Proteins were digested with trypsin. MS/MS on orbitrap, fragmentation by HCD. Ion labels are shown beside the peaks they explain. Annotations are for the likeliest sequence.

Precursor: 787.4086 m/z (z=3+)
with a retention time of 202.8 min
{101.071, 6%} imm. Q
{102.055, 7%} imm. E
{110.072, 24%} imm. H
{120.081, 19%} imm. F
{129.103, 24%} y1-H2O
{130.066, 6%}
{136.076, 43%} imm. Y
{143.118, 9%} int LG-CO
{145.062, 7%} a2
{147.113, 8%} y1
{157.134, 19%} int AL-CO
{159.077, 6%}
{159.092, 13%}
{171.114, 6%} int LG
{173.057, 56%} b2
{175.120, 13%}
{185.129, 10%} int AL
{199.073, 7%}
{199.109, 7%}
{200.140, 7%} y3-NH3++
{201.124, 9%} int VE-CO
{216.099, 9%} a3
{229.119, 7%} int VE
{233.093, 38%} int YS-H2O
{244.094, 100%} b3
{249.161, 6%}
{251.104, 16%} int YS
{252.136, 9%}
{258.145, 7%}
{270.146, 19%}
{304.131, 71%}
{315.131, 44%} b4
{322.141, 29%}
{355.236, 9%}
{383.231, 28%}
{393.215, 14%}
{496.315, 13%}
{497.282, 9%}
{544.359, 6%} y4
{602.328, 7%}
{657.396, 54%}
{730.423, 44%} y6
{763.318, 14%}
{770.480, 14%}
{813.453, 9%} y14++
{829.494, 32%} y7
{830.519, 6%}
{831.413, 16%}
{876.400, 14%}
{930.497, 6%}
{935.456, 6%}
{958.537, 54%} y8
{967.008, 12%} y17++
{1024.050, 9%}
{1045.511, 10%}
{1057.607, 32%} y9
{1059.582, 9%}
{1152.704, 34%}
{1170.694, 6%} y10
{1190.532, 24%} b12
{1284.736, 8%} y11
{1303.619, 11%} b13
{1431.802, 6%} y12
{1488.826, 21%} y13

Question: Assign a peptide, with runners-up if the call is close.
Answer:
  DGAALGYSHGFNIVEVGEQIRK: very strong

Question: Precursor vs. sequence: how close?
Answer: The m/z should be 787.4046 in theory, so the error is +5.0 ppm.

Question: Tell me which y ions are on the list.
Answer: y1, y4, y6, y7, y8, y9, y10, y11, y12, y13, y14 and y17.

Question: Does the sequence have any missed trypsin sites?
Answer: Yes: after R21 (1 in all).

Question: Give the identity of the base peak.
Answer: That's b3 at m/z 244.094, in other words the first 3 residues (DGA), charge 1+.